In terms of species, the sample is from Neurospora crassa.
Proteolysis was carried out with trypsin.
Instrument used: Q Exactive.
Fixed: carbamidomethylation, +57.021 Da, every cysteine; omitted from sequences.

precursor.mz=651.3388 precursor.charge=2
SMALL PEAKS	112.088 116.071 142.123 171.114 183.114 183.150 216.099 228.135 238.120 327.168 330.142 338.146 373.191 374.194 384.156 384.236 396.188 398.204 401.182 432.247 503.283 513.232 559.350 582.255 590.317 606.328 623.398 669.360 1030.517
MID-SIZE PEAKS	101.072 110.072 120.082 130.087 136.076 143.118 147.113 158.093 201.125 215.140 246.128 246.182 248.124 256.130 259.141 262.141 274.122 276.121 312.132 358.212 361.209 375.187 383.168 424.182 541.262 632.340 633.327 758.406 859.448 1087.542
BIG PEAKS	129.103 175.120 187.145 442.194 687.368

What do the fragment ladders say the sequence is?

The neutral mass calculated from the precursor m/z 651.3388 and charge 2+ is 1300.663 Da.

From the C-terminus, the y series, with water plus one proton (19.018) as its origin:
y1 147.113: +128.095 = K
y2 246.182: +99.069 = V
y3 361.209: +115.027 = D
y4 432.247: +71.038 = A
y5 503.283: +71.036 = A
y6 590.317: +87.034 = S
y7 687.368: +97.051 = P
y8 758.406: +71.038 = A
y9 859.448: +101.042 = T
y11 1030.517: +171.069 = maybe G + N; order not shown
y12 1087.542: +57.025 = G
From: last y ion; to: whole peptide (MH+); difference: 214.13 = maybe L/I + T; order not shown

The steps fix [214.13 Da]G[171.069 Da]TAPSAADVK, where a mass stands for residues that they leave open.

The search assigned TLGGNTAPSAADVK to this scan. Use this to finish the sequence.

The gap of 214.13 is TL, calculated 214.132.
The gap of 171.069 is GN, calculated 171.064.
Whole peptide: calculated 1300.662 Da, measured 1300.663.

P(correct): 99%
Peak identities:
ion	m/z
y1	147.113
y2	246.182
y3	361.209
y4	432.247
y5	503.283
y6	590.317
y7	687.368
y8	758.406
y9	859.448
y11	1030.517
y12	1087.542
b2	215.140
y1-H2O	129.103
y1-NH3	130.087
y7-H2O	669.360
a2	187.145
internal LG-CO	143.118
internal LG	171.114
internal NT	216.099
internal LGG	228.135
internal APS-H2O	238.120
internal APS	256.130
internal APSA	327.168
internal GGNT	330.142
internal PSAAD	442.194
internal PSAADV	541.262